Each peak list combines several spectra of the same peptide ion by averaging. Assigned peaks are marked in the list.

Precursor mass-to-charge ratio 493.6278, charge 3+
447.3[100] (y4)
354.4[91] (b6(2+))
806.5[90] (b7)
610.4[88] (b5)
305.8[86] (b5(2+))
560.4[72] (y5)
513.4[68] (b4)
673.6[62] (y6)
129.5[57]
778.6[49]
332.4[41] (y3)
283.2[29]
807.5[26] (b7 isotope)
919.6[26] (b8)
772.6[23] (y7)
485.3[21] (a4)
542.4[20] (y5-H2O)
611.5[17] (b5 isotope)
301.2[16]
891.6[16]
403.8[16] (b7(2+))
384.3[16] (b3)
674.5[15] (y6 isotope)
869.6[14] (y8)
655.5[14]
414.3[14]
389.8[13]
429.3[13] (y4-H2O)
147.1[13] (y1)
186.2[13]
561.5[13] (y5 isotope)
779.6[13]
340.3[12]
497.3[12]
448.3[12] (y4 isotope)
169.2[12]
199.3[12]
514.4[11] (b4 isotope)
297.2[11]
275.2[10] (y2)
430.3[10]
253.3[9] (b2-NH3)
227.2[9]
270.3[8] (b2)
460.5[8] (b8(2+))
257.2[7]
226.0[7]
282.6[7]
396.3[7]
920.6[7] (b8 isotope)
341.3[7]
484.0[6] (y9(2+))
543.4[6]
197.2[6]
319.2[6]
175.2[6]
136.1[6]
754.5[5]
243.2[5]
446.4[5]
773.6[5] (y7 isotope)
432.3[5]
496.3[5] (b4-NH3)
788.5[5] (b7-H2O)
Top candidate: LRNEPPVIIN(+0.98)GKK
Certainty: near certain
Other candidates: none
Calculated monoisotopic mass: 1477.8617 Da
Bonds covered: 11 of 12
Order taken from the database: L1-R2

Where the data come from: The biological material was derived from Zea mays. Fragmentation was carried out by HCD. Fragment m/z values are accurate only to about 0.5.